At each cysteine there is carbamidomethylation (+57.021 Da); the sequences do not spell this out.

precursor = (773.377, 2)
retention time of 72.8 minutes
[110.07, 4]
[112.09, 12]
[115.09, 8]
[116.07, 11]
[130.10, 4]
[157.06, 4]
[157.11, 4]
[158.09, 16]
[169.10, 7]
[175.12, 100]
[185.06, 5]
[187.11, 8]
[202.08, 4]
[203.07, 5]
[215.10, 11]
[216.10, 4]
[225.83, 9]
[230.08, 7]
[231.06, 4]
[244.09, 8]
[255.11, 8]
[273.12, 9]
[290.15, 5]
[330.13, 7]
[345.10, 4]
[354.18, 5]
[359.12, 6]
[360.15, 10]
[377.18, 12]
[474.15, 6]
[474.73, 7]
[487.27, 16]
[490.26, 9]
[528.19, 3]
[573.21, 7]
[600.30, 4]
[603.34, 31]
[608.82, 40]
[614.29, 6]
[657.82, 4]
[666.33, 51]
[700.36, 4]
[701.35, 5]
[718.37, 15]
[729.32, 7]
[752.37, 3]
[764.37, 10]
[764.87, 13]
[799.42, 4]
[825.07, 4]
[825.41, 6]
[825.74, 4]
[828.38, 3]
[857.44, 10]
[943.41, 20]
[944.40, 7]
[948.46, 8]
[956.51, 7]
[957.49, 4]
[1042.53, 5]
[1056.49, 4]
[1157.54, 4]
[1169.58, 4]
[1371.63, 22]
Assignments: 112.09 is imm(R-NH3), 157.11 is y1-H2O, 158.09 is y1-NH3, 175.12 is y1, 185.06 is int. SD-H2O, 187.11 is a2, 202.08 is int. DN-CO, 203.07 is int. SD, 215.10 is b2, 216.10 is int. NE-CO, 230.08 is int. DN, 231.06 is int. DD, 244.09 is int. NE, 273.12 is y2-NH3, 290.15 is y2, 330.13 is b3, 345.10 is int. DDN, 359.12 is int. DNE, 360.15 is y3-NH3, 377.18 is y3, 474.15 is int. DDNE, 487.27 is y8²⁺, 490.26 is y4, 573.21 is b5, 600.30 is y10-NH3²⁺, 603.34 is y5, 608.82 is y10²⁺, 657.82 is y11-NH3²⁺, 666.33 is y11²⁺, 700.36 is y6-H2O, 701.35 is y6-NH3, 718.37 is y6, 764.37 is p-H2O²⁺, 764.87 is p-NH3²⁺, 828.38 is b7, 857.44 is y7-NH3, 943.41 is b8, 956.51 is y8-NH3, 1056.49 is b9, 1169.58 is b10, 1371.63 is b12
Likeliest peptide: VDDNEVRDLISDR
Posterior probability: 0.99
Share of listed intensity explained: 80%; Cleavages seen: 9 of 12; Source protein: AT-rich interactive domain-containing protein 2 (ARID2, Q68CP9); Protein positions: 241-253; Specificity: one end was not made by the enzyme; Order taken from the database: V1-D2, N4-E5, V6-R7

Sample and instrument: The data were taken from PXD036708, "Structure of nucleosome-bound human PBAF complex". Source organism: Homo sapiens. The sample: strain: Expi293F; material: purified recombinant PBAF complex bound to acetylated nucleosome; treatment: DSS cross-linking with ADP-BeF3. The sample was digested using trypsin. Recorded with HCD fragmentation (instrument: Q Exactive).